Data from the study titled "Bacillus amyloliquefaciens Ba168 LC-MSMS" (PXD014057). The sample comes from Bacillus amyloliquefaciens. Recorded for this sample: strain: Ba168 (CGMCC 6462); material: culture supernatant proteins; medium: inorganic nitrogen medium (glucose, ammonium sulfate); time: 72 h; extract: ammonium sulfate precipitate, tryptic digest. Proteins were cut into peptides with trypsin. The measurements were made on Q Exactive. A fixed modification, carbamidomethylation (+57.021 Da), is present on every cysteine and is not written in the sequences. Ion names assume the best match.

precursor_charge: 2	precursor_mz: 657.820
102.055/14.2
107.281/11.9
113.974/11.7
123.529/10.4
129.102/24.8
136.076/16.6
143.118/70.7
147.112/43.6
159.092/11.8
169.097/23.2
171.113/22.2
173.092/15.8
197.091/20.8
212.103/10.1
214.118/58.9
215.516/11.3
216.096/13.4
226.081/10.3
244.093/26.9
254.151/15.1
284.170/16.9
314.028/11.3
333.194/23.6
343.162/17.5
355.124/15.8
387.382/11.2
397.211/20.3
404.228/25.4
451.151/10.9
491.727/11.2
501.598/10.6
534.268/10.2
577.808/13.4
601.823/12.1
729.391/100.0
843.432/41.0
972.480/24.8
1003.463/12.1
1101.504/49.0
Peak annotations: 147.112 y1 +K, 333.194 y2 +W, 404.228 y3 +A, 729.391 y6 +PVE, 843.432 y7 +N, 972.480 y8 +E, 1101.504 y9 +E, 214.118 b2 +VN, 343.162 b3 +E, 129.102 y1-H2O, 197.091 b2-NH3, 212.103 int. NP, 216.096 int. NE-CO, 226.081 int. NE-H2O, 244.093 int. NE, 397.211 int. PVEA, 102.055 immonium E, 159.092 immonium W
Best hit: VNEENPVEAWK
Confidence: 99%
Calculated monoisotopic mass: 1313.6252 Da
Explained intensity: 61%
Neutral mass: 1313.625 Da
Order not fixed by the main ion series: V1-N2, P6-E8